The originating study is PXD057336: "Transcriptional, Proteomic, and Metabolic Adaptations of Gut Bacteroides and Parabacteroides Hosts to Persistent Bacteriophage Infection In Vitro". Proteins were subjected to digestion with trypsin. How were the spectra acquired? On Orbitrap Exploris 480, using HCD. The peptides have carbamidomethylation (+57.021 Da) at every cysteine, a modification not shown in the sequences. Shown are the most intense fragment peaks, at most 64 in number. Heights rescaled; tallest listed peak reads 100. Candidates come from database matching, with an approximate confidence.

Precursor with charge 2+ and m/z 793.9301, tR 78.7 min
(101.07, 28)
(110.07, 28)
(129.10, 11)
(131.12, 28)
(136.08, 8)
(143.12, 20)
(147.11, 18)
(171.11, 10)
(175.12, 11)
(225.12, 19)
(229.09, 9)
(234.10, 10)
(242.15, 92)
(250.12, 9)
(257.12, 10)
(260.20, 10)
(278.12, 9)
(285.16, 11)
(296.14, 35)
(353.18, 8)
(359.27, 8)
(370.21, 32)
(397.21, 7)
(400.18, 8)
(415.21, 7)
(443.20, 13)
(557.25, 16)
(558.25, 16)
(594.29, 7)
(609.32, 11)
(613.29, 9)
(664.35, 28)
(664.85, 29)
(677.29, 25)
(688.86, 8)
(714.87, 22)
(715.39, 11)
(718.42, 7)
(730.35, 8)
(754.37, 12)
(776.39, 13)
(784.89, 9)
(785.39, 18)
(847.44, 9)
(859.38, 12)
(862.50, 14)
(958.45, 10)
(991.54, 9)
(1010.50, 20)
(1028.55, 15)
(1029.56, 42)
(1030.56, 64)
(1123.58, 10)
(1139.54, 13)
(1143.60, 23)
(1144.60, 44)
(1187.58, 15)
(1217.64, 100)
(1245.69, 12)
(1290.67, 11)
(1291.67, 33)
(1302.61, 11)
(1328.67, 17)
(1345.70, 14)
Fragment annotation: y1 +K = 147.11, y2 +I = 260.20, y3 +V = 359.27, y7 = 862.50, y8 +E = 991.54, y10 +PE = 1217.64, y10(2+) = 609.32, y11 +Q = 1345.70, b2 +LQ = 242.15, b3 +Q = 370.21, y1-18 = 129.10, y11-17 = 1328.67, y11-18(2+) = 664.35, b2-17 = 225.12, b3-17 = 353.18, Imm-Q = 101.07, y11-18(2+) 13C = 664.85
Match: LQQPEEFENIVIK, 0.90
PTMs: none
Precursor error: +6.6 ppm
Matched intensity: 37%
Bonds covered: 7 of 12
Order not shown by the fragments: L1-Q2, P4-E5, F7-I10
Likely interfering peptide: GTHFNPVDLVCAVR (2+), giving y1 = 175.12, b3 = 296.14, b4 = 443.20, b5 = 557.25, y9 = 1028.55